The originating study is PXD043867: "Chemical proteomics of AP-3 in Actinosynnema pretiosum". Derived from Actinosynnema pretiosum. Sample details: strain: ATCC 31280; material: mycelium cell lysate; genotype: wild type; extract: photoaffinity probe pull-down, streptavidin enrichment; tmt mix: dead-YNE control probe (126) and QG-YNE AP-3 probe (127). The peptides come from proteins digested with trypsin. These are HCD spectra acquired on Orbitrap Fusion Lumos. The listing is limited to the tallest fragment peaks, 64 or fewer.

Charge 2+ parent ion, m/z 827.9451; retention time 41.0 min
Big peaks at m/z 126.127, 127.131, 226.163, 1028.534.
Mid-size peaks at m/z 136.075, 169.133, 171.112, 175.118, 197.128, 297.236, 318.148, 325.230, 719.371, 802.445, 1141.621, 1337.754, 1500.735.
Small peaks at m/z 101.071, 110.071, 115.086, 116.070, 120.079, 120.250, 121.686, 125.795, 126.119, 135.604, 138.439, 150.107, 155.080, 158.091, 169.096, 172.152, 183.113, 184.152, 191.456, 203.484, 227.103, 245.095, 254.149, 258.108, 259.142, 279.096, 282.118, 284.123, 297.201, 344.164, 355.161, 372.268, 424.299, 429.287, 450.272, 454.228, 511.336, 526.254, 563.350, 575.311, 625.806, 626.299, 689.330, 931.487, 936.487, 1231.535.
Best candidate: LGM[Oxidation]PVLPEGAVGELTR 99%
Formula: C72H123N19O23S
Mass error: -0.2 ppm
Cleavages seen: 8 of 15
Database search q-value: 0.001
Protein: Citramalate synthase (cimA, A0AA45L3J3)
Protein positions: 261-276
Organism: Actinosynnema pretiosum
Order not fixed by the main ion series: L1-G2, P4-V5, G9-V11, G12-T15
Peak assignments: 175.12 = y1 | 575.31 = y5 | 802.45 = y8 | 931.49 = y9 | 1028.53 = y10 | 1141.62 = y11 | 1337.75 = y13 | 171.11 = b2 | 318.15 = b3 | 158.09 = y1-17 | 259.14 = y2-17 | 254.15 = b3-64 | 450.27 = b5-64 | 563.35 = b6-64 | 258.11 = internal-EGA | 284.12 = internal-PEG | 344.16 = internal-M[Oxidation]PV | 355.16 = internal-PEGA | 454.23 = internal-PEGAV